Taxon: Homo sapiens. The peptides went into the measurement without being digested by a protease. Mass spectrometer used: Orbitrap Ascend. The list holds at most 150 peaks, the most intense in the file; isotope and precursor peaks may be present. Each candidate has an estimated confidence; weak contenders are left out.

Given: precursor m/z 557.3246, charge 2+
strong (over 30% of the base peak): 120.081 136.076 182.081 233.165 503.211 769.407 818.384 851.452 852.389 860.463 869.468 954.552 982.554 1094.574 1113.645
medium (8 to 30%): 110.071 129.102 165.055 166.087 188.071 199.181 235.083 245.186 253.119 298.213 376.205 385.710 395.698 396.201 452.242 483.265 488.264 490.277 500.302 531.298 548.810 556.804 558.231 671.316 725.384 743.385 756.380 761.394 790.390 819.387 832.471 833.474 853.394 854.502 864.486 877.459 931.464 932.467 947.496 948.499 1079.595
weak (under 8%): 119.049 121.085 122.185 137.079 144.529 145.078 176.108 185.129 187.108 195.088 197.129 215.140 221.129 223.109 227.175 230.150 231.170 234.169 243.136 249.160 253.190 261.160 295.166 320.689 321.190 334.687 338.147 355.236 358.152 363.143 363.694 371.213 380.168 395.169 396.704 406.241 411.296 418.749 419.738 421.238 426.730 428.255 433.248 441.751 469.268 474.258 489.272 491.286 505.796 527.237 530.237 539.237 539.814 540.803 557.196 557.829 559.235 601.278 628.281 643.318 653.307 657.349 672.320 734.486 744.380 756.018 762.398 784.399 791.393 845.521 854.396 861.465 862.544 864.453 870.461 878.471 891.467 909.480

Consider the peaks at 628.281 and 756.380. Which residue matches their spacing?
Observed 128.099, residue mass 128.095, matched to lysine (K).

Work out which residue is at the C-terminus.
Residue: leucine or isoleucine (L/I).

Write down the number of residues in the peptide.
The peptide has 9 residues.

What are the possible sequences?
NHQFTKLLI - almost certain, 99%

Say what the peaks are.
110.071 is Imm-H | 120.081 is Imm-F | 121.085 is Imm-F+i | 227.175 is y2-H2O | 235.083 is b2-NH3 | 245.186 is y2 | 363.143 is b3-NH3 | 380.168 is b3 | 426.730 is b7-NH3²⁺ | 483.265 is b8-NH3²⁺ | 500.302 is y8²⁺ | 527.237 is b4 | 548.810 is prec-NH3²⁺ | 628.281 is b5 | 734.486 is y6 | 756.380 is b6 | 845.521 is y7-NH3 | 851.452 is b7-H2O | 862.544 is y7 | 869.468 is b7 | 954.552 is a8 | 982.554 is b8 | 1113.645 is prec